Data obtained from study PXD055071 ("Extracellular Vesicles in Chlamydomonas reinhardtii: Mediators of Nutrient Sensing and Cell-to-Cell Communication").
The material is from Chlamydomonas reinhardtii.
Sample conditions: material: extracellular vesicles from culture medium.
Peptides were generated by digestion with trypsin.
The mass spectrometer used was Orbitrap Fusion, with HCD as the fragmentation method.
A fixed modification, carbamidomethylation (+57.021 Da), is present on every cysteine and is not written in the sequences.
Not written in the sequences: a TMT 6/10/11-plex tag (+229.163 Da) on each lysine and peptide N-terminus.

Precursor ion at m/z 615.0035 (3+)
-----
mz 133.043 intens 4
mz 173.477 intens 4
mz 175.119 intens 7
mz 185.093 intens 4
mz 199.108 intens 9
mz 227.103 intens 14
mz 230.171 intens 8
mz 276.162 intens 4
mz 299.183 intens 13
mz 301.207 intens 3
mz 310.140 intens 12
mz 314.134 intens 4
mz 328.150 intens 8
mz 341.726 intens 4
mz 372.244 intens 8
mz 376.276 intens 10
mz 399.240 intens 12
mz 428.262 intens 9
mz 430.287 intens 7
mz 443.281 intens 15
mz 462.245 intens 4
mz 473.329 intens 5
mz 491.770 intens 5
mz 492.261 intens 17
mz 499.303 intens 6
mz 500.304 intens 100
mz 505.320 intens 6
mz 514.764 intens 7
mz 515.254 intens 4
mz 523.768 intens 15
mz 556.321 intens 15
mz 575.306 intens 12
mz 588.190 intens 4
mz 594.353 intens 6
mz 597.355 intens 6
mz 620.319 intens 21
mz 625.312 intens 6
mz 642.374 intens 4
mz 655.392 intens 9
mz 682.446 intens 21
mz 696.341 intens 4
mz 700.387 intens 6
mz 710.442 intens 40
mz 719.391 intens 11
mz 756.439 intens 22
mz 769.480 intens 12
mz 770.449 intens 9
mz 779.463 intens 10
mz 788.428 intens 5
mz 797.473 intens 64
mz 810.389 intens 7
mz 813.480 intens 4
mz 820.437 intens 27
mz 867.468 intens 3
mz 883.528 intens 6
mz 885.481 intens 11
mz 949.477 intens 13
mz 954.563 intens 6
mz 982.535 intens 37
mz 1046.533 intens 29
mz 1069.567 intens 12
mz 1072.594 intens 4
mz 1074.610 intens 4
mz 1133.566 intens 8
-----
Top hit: AAAGPISPETVQGLM(+15.99)R, probability 99%
Mods: oxidation on M15
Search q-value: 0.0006
Protein: Clathrin adaptor alpha/beta/gamma-adaptin appendage Ig-like subdomain domain-containing protein (CHLRE_12g488850v5, A0A2K3D282)
Organism: Chlamydomonas reinhardtii
Peak assignments: y1 = 175.12 | int(SP) = 185.09 | int(PE-CO) = 199.11 | int(PE) = 227.10 | cleaved tag = 230.17 | b1 = 301.21 | int(PET-H2O) = 310.14 | int(SPE) = 314.13 | int(PET) = 328.15 | b2 = 372.24 | y4-CH4SO = 428.26 | b3 = 443.28 | y9-CH4SO^2 = 491.77 | y4 = 492.26 | b4 = 500.30 | y9-H2O^2 = 514.76 | y9-NH3^2 = 515.25 | y9^2 = 523.77 | y5-CH4SO = 556.32 | b5 = 597.36 | y5 = 620.32 | y6-CH4SO = 655.39 | a6 = 682.45 | b6 = 710.44 | y6 = 719.39 | y7-CH4SO = 756.44 | a7 = 769.48 | b7-H2O = 779.46 | b7 = 797.47 | y7 = 820.44 | y8-CH4SO = 885.48 | y8 = 949.48 | y9-CH4SO = 982.54 | y9 = 1046.53 | y10-CH4SO = 1069.57 | y10 = 1133.57